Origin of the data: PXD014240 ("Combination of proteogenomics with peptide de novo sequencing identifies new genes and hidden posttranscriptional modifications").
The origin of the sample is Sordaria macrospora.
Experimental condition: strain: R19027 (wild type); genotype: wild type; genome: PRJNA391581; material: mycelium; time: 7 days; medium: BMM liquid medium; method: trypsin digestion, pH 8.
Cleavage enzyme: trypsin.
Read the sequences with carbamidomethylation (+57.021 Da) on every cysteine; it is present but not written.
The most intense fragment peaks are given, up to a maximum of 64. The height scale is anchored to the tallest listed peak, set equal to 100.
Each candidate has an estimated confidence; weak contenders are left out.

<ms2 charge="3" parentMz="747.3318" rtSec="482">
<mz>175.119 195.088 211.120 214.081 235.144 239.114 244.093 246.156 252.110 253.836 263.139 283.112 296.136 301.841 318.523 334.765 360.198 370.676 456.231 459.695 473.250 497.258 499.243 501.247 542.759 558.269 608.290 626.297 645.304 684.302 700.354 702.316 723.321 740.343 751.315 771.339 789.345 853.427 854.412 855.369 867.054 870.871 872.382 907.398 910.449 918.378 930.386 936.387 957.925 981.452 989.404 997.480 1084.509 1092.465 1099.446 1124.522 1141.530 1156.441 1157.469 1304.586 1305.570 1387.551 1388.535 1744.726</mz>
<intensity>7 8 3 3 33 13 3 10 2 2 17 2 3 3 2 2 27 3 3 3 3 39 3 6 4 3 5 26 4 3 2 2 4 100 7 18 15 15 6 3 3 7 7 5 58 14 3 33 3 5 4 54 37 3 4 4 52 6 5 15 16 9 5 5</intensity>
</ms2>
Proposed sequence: YVTHGSGSM(ox)YGSSGINEHNAR [firm]
Modified residues: oxidation on M9; Chemical formula: C92H138N30O34S; Calculated mass: 2238.9712 Da; Error: +1.0 ppm; Bond coverage: 18 of 20; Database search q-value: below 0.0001; From protein: Protein arginine N-methyltransferase (SMACR_02353, A0A8S8ZTB2); Taxon: Sordaria macrospora; Stretches of unproven order: Y1-V2, T3-H4
Annotation: 740.343 [y_6], 910.449 [y_8], 997.480 [y_9], 1141.530 [y_11], 497.258 [y_4], 1084.509 [y_10], 936.387 [b_9], 235.144 [a_2], 360.198 [y_3], 626.297 [y_5], 771.339 [b_8-H2O], 263.139 [b_2], 789.345 [b_8], 853.427 [y_7], 1304.586 [y_12], 918.378 [b_9-H2O], 239.114 [int TH], 246.156 [y_2], 1387.551 [b_14], 195.088 [int HG], 175.119 [y_1], 501.247 [b_4], 608.290 [y_5-H2O], 1124.522 [y_11-NH3], 723.321 [y_6-NH3], 645.304 [b_6], 1099.446 [b_10], 989.404 [b_19-NH3++], 542.759 [y_10++], 473.250 [a_4], 211.120 [int TH-CO], 459.695 [b_9-H2O++], 370.676 [y_6++], 558.269 [b_5], 296.136 [int THG], 499.243 [y_9++], 244.093 [int NE], 930.386 [y_18-NH3++], 684.302 [b_7-H2O], 702.316 [b_7], 252.110 [int HN]